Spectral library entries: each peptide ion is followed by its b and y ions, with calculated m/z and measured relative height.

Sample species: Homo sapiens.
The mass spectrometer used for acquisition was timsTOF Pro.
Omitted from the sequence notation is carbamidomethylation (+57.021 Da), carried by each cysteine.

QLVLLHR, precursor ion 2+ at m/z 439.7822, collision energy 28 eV
312.178|49.5 (y2)
425.262|49.5 (y3)
538.346|96.8 (y4)
637.414|100.0 (y5)
750.498|43.0 (y6)

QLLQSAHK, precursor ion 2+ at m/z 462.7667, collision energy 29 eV
284.172|100.0 (y2)
442.241|65.8 (y4)
570.299|72.7 (y5)
641.362|69.2 (b6)
683.383|55.6 (y6)
796.468|56.4 (y7)

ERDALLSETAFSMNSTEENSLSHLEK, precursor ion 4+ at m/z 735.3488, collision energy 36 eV
508.256|100.0 (b9²⁺)
585.299|52.8 (b5)
613.330|64.2 (y5)
687.331|85.4 (y12²⁺)
698.383|84.6 (b6)
726.414|53.7 (y6)
783.367|21.1 (b14²⁺)
785.415|58.5 (b7)
809.872|80.5 (y14²⁺)
826.883|67.5 (b15²⁺)
853.388|55.3 (y15²⁺)
914.458|65.0 (b8)
926.923|54.5 (y16²⁺)
927.489|51.2 (y8)
1056.532|58.5 (y9)
1185.575|17.1 (y10)

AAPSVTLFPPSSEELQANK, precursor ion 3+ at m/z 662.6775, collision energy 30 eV
327.166|21.7 (b4)
460.251|23.6 (y4)
527.282|22.9 (b6)
573.336|61.4 (y5)
600.299|100.0 (y11²⁺)
640.366|25.5 (b7)
673.833|34.4 (y12²⁺)
702.378|29.6 (y6)
787.435|20.6 (b8)
830.433|14.2 (y15²⁺)
831.421|21.0 (y7)
918.453|20.6 (y8)
922.475|36.3 (y17²⁺)
1005.485|19.1 (y9)
1102.537|24.0 (y10)
1199.590|15.0 (y11)

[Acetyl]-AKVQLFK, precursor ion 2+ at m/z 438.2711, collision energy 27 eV
242.150|14.8 (b2)
294.181|73.9 (y2)
341.218|55.4 (b3)
407.265|24.2 (y3)
469.277|29.6 (b4)
535.324|100.0 (y4)
634.392|65.0 (y5)
762.487|9.1 (y6)

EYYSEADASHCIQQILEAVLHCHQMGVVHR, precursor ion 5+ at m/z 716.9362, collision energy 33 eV
293.113|34.2 (b2)
411.246|100.0 (y3)
657.241|46.8 (b11²⁺)
698.377|82.7 (y6)
836.912|55.9 (y14²⁺)
858.315|24.7 (b7)
893.454|63.6 (y15²⁺)
898.383|43.7 (b15²⁺)
949.996|34.2 (y16²⁺)
1134.596|40.3 (y19²⁺)

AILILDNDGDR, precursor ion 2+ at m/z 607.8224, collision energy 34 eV
290.146|10.0 (y2)
298.213|29.7 (b3)
347.167|6.7 (y3)
411.297|15.3 (b4)
462.194|9.7 (y4)
576.237|15.6 (y5)
691.264|36.3 (y6)
804.348|100.0 (y7)
917.432|30.4 (y8)
1030.516|20.8 (y9)

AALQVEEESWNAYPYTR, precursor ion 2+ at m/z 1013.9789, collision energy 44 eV
276.167|100.0 (y2)
384.224|55.6 (b4)
483.293|77.1 (b5)
536.283|94.4 (y4)
612.335|61.1 (b6)
699.346|70.8 (y5)
741.378|47.2 (b7)
770.383|55.6 (y6)
884.426|56.2 (y7)
1070.505|71.5 (y8)
1143.532|52.8 (b10)
1157.537|56.9 (y9)
1286.580|57.6 (y10)
1328.612|40.3 (b12)

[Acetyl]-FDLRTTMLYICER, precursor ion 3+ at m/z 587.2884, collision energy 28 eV
454.221|78.6 (b7²⁺)
577.276|100.0 (y4)
592.294|53.7 (b9²⁺)
648.836|35.8 (b10²⁺)
671.834|64.7 (y10²⁺)
740.340|57.2 (y5)
853.424|46.8 (y6)
907.434|81.6 (b7)

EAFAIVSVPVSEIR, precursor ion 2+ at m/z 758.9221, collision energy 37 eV
348.155|71.4 (b3)
419.193|48.8 (b4)
504.278|15.5 (y4)
532.277|80.4 (b5)
603.346|51.8 (y5)
631.345|81.5 (b6)
700.399|79.2 (y6)
718.377|14.9 (b7)
799.467|39.9 (y7)
886.499|100.0 (y8)
985.568|48.2 (y9)
1098.652|93.5 (y10)
1169.689|40.5 (y11)
1316.757|32.2 (y12)

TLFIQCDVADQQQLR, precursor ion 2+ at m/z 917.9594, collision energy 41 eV
362.207|75.2 (b3)
416.262|99.3 (y3)
475.292|85.7 (b4)
544.320|68.4 (y4)
603.350|91.0 (b5)
672.379|46.6 (y5)
787.406|100.0 (y6)
858.443|57.1 (y7)
957.511|42.1 (y8)
1048.513|42.1 (b9)
1072.538|34.6 (y9)
1232.569|6.8 (y10)